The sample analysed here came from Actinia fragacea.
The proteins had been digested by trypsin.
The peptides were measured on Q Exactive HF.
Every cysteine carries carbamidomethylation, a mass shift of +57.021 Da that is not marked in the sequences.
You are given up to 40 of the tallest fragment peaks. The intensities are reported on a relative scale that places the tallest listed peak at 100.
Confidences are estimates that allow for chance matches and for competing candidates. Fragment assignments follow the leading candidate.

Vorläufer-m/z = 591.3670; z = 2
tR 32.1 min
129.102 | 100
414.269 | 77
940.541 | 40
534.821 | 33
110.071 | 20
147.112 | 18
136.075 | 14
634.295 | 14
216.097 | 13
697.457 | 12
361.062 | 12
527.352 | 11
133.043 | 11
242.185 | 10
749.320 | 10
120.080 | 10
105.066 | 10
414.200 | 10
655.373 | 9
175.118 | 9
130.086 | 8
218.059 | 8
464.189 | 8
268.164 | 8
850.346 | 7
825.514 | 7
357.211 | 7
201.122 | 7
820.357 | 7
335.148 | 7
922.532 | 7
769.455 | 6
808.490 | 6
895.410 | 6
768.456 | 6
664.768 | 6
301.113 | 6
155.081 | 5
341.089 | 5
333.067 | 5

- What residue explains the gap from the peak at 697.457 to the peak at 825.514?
  The gap amounts to 128.057; the matching residue is glutamine (Q) at residue mass 128.059.

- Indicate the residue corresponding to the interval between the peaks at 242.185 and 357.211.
  Difference 115.026, in line with aspartate (D) (residue mass 115.027).

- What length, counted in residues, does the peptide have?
  A total of 11 residues.

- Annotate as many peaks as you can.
  147.11 [y1 +K]; 414.27 [y4 +PGI]; 527.35 [y5 +I]; 697.46 [y7 +GI]; 825.51 [y8 +Q]; 940.54 [y9 +D]; 534.82 [y10 2+ +K]; 242.19 [b2 +IK]; 357.21 [b3 +D]; 655.37 [b6 +QGI]; 768.46 [b7 +I]; 922.53 [b9 +PG]; 129.10 [y1-H2O]; 130.09 [y1-NH3]; 808.49 [y8-NH3]; 155.08 [int(PG)]; 268.16 [int(IPG)]; 301.11 [int(DQG)]

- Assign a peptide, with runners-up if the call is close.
  1) IKDQGIIPGIK: firm, 99%

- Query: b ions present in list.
  b2, b3, b6, b7 and b9.

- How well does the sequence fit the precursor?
  Theoretical m/z = 591.3663, thus error = +1.3 ppm.